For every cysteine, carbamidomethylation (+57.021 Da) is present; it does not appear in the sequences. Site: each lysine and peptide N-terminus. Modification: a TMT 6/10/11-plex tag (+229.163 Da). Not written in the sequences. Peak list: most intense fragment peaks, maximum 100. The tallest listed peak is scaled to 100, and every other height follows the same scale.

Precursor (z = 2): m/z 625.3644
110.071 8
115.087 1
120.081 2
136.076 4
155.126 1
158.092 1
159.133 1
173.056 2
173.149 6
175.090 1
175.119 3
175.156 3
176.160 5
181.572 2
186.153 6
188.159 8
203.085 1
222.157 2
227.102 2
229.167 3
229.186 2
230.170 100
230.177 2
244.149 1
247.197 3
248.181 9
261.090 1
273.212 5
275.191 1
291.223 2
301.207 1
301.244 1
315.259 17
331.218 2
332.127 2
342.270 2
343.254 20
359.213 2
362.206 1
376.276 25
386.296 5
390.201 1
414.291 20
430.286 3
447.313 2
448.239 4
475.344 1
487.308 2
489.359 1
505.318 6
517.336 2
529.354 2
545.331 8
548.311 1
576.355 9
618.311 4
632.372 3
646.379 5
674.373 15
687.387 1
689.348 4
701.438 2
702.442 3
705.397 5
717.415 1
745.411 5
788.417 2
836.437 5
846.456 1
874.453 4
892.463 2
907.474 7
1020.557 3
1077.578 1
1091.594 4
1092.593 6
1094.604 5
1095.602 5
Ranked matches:
1. LAMEAEK	99%
PTMs: only the fixed ones
Monoisotopic mass: 1248.7154 Da
Matched intensity: 63%
Bonds covered: 6 of 6
Source protein: Voltage-dependent calcium channel subunit alpha-2/delta-1 (Cacna2d1, O08532)
Taxon: Mus musculus
Measured neutral mass: 1248.714 Da
Order taken from the database: none
Peak annotations:
ion	m/z
tag ion	230.17
a1	315.26
int(AME)	332.13
b1	343.25
y1	376.28
a2	386.30
b2	414.29
y2-H2O	487.31
y2	505.32
a3	517.34
b3	545.33
y3	576.36
a4	646.38
b4	674.37
y4-H2O	687.39
y4	705.40
a5	717.42
b5	745.41
y5	836.44
a6	846.46
b6	874.45
y6	907.47
Probably co-isolated: CLDAVVSTR (2+), giving y1 175.12, b3 618.31, y6 632.37, b4 689.35, b5 788.42

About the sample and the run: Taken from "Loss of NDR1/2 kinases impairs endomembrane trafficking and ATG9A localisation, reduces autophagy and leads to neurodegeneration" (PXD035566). Sample organism: Mus musculus. Conditions of this sample: strain: C57BL/6J background; material: hippocampus; time: postnatal day 20; extract: total proteome (phospho-enrichment flow-through), high-pH reversed-phase fraction; tmt mix: 5 control and 5 Ndr1/2 double knockout hippocampi; fraction: high-pH fraction 4. The peptides come from proteins digested with trypsin. Recorded with HCD fragmentation (instrument: Orbitrap Eclipse).